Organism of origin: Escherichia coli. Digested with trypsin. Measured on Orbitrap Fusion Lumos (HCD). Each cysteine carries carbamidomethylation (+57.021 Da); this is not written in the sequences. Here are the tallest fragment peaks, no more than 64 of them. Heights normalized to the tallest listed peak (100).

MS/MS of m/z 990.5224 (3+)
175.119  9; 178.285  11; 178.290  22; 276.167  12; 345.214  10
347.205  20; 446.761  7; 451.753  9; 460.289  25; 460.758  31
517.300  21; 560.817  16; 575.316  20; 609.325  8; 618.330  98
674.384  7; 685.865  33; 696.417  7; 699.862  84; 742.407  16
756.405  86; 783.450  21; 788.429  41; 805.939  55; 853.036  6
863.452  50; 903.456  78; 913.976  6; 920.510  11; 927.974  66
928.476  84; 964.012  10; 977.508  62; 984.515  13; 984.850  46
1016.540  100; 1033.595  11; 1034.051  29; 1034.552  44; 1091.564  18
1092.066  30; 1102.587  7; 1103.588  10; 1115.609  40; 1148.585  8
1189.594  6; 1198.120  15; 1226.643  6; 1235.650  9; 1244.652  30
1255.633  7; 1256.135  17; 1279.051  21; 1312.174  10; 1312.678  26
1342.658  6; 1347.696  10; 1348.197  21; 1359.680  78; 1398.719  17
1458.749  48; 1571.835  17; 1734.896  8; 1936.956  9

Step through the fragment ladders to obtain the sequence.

Converting the precursor at m/z 990.5224 (3+) to neutral mass gives 2968.545 Da.

Here is the y series, read from the C-terminus and starting from water plus a proton (19.018):
y1 175.119: +156.101 = R
y2 276.167: +101.048 = T
y3 347.205: +71.038 = A
y4 460.289: +113.084 = L/I
y5 575.316: +115.027 = D
y6 674.384: +99.068 = V
y7 788.429: +114.045 = N
y8 903.456: +115.027 = D
y9 1016.540: +113.084 = L/I
y10 1115.609: +99.069 = V
y11 1244.652: +129.043 = E
y12 1359.680: +115.028 = D
y13 1458.749: +99.069 = V
y14 1571.835: +113.086 = L/I
y15 1734.896: +163.061 = Y
y17 1936.956: +202.060 = a gap that could be A + M, or D + S
Last y -> MH+ (whole peptide): 1032.60 = a gap that this step does not resolve

Reading from the N-terminal end, the b series starts at a proton (1.007):
b? 696.417: +695.410 = a gap that this step does not resolve
b? 783.450: +87.033 = S
b? 920.510: +137.060 = H
b? 1033.595: +113.085 = L/I
b? 1235.650: +202.055 = a gap that could be D + S
b? 1398.719: +163.069 = Y

So far the sequence reads [695.410]SHL[202.055]YLVDEVLDNVDLATR, with masses in place of the unread parts. L = Leu or Ile.

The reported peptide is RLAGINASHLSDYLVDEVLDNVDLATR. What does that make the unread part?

- RLAGINA: calculated 695.408, observed 695.410
- SD: calculated 202.059, observed 202.055
The peptide's calculated mass is 2968.525 Da.

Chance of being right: 0.99
Ions assigned:
| m/z | ion |
|---|---|
| 175.12 | y1 |
| 276.17 | y2 |
| 347.21 | y3 |
| 460.29 | y4 |
| 575.32 | y5 |
| 674.38 | y6 |
| 788.43 | y7 |
| 903.46 | y8 |
| 1016.54 | y9 |
| 1115.61 | y10 |
| 1244.65 | y11 |
| 1359.68 | y12 |
| 1458.75 | y13 |
| 1571.84 | y14 |
| 1734.90 | y15 |
| 1936.96 | y17 |
| 696.42 | b7 |
| 783.45 | b8 |
| 920.51 | b9 |
| 460.76 | b9²⁺ |
| 1033.60 | b10 |
| 517.30 | b10²⁺ |
| 560.82 | b11²⁺ |
| 1235.65 | b12 |
| 618.33 | b12²⁺ |
| 1398.72 | b13 |
| 699.86 | b13²⁺ |
| 756.41 | b14²⁺ |
| 805.94 | b15²⁺ |
| 863.45 | b16²⁺ |
| 927.97 | b17²⁺ |
| 977.51 | b18²⁺ |
| 1034.05 | b19²⁺ |
| 1091.56 | b20²⁺ |
| 1148.59 | b21²⁺ |
| 1198.12 | b22²⁺ |
| 1255.63 | b23²⁺ |
| 1312.17 | b24²⁺ |
| 1347.70 | b25²⁺ |
| 1226.64 | y11-H2O |
| 1342.66 | y12-NH3 |
| 451.75 | b9-H2O²⁺ |
| 609.33 | b12-H2O²⁺ |
| 984.52 | p-H2O³⁺ |
| 984.85 | p-NH3³⁺ |
| 928.48 | b17²⁺ 13C |
| 1034.55 | b19²⁺ 13C |
| 1092.07 | b20²⁺ 13C |
| 1256.14 | b23²⁺ 13C |
| 1312.68 | b24²⁺ 13C |
| 1348.20 | b25²⁺ 13C |